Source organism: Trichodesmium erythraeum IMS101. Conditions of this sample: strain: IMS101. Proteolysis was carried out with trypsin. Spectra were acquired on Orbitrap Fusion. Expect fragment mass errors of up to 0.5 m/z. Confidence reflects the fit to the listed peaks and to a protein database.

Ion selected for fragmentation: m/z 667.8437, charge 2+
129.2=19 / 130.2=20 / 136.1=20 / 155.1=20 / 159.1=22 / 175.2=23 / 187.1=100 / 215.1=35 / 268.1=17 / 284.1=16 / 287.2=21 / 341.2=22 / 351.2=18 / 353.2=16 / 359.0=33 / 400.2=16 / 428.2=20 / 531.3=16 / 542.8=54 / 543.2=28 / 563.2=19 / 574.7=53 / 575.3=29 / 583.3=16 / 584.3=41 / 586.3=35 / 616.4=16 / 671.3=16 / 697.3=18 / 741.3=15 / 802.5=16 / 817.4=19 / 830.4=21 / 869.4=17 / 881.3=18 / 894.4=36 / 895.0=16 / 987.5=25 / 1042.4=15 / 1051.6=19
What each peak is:
* 351.2 = y3
* 563.2 = y5
* 881.3 = y8
* 1051.6 = y10
* 574.7 = y11++
* 187.1 = b2
* 284.1 = b3
* 341.2 = b4
* 159.1 = a2
* 586.3 = a6
Peptide: SVPGLC(+57.02)SALVGM(+15.99)K
Certainty: 99%
Mods: carbamidomethylation on C6 and oxidation on M12
Chemical formula: C56H99N15O18S2
Theoretical neutral mass: 1333.6734 Da
Precursor error: -0.4 ppm
Share of listed intensity explained: 32%
Source protein: Aldo/keto reductase (Tery_2756, Q110Y5)
Residues: 327-339
Taxon: Trichodesmium erythraeum
Stretches of unproven order: S1-V2, C6-A8, L9-V10, G11-K13